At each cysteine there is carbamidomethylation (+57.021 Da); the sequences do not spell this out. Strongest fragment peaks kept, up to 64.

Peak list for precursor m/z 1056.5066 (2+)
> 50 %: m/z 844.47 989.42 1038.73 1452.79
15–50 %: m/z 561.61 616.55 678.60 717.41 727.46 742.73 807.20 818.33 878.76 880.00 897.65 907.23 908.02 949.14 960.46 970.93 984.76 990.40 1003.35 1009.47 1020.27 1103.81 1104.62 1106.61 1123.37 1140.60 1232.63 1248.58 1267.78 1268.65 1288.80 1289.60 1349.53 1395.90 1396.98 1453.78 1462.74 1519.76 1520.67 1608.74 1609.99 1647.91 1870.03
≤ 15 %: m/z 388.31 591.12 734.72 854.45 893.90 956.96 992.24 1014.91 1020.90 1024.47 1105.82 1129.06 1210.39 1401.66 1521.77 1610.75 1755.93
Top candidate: FGIFQGTEENPEFLNDVR (confidence 99%)
PTMs: none
Chemical formula: C95H138N24O31
Share of listed intensity explained: 28%
Protein: Rhodanese domain-containing protein (KP509_11G085200, A0A8T2U0A0)
Taxon: Ceratopteris richardii
Termini: one end was not made by the enzyme
Labelled peaks:
989.42 → y(8)
1519.76 → y(13)
1123.37 → b(10)
1103.81 → y(9)
990.40 → y(8) isotope
616.55 → y(5)
1232.63 → y(10)
1104.62 → y(9) isotope
1520.67 → y(13) isotope
1106.61 → b(10)-NH3
1647.91 → y(14)
1009.47 → b(9)
1349.53 → b(12)
1462.74 → y(12)

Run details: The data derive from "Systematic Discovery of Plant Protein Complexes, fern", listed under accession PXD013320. Sample origin: Ceratopteris richardii. The sample: run type: fraction series; material: frond extract; extract: native extract, size exclusion chromatography. Peptides were produced with trypsin as the protease. Tandem mass spectra were obtained on Orbitrap Fusion. The fragment scans are low resolution (about ±0.5 m/z).